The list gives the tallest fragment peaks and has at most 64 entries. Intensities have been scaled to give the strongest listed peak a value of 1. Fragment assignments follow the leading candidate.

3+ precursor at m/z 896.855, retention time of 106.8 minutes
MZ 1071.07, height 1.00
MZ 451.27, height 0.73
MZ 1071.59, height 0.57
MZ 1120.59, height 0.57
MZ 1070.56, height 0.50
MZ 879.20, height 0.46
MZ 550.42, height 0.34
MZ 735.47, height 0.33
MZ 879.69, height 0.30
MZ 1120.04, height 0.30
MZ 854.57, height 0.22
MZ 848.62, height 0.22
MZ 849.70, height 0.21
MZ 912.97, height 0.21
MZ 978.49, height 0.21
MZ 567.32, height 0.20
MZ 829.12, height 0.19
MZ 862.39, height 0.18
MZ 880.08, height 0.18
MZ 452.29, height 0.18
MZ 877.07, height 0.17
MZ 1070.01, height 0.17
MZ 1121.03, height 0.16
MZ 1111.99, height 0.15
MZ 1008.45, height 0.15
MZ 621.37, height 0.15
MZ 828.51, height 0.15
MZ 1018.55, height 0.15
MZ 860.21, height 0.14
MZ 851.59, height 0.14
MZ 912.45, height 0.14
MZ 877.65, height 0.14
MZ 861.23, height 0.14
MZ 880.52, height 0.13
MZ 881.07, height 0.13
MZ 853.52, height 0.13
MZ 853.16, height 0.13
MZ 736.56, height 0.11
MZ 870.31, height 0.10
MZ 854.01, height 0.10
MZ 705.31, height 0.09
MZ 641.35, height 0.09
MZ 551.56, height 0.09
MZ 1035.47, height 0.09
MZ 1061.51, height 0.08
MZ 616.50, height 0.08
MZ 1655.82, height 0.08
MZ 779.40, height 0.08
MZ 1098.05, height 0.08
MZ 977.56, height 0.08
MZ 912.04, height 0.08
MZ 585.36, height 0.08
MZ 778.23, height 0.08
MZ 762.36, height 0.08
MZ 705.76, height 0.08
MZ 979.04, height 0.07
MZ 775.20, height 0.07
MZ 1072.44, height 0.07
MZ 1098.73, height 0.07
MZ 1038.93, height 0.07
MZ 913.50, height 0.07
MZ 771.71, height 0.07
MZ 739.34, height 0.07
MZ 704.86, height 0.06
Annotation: y1 +K(+304.21) at 451.27; y2 +V at 550.42; y3 +A at 621.37; y4 +N at 735.47; y5 +L at 848.62; y10++ at 705.76; b3 +(+304.21)-VLV at 616.50; b4 +Y at 779.40; b12++ at 771.71; b16++ at 977.56; b18++ +NA at 1070.56; b19++ +V at 1120.04; b11-H2O++ at 704.86; b14-H2O++ at 862.39; b15-H2O++ at 912.04; y1 13C at 452.29; y2 13C at 551.56; y4 13C at 736.56
Proposed peptide: (+304.21)-VLVYDLGGGTFDISVLNAVK(+304.21)
Reliability: good, 90%
Formula: C112[13C]14H204N24[15N]4O35
Backbone bonds with an ion: 9 of 19
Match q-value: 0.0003
Source protein: Chaperone protein DnaK (KY5_6294c, A0A291QIA0)
Protein positions: 197-216
Taxon: Streptomyces formicae
Neutral mass: 2687.543 Da
Order not fixed by the main ion series: V1-V3, D5-T10, F11-D12, I13-V15

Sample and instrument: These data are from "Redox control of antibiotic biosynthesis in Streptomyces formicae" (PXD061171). Species of origin: Streptomyces formicae. Sample conditions: material: whole-cell biomass; medium: SFM agar; time: 5 days growth. Peptides were produced with trypsin as the protease. The instrument in this experiment was Orbitrap Eclipse; ions were fragmented by CID. MS2 resolution: low (0.5 m/z tolerance).